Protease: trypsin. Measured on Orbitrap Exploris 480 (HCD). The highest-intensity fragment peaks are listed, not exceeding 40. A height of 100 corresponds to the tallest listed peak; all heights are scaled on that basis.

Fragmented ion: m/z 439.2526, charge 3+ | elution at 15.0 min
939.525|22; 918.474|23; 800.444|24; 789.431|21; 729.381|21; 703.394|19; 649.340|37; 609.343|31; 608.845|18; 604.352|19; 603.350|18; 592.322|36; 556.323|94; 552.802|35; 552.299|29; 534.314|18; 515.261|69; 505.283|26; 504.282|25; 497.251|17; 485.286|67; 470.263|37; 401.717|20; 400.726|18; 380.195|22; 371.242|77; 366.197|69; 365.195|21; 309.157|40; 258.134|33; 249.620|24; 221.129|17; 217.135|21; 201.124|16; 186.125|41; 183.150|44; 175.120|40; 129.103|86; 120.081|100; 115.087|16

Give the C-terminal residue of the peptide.
R, that is, arginine.

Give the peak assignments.
120.08 [Imm-F], 175.12 [y1], 221.13 [a2], 365.20 [y6++], 470.26 [y8++], 534.31 [y9++], 592.32 [y5], 729.38 [y6], 939.53 [y8]

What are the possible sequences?
FTKPIHNGFVR [very high]
Probably co-isolated: KRDDPFANPVR (3+), giving 371.24 [y3], 485.29 [y4], 515.26 [b4], 556.32 [y5], 703.39 [y6], 800.44 [y7]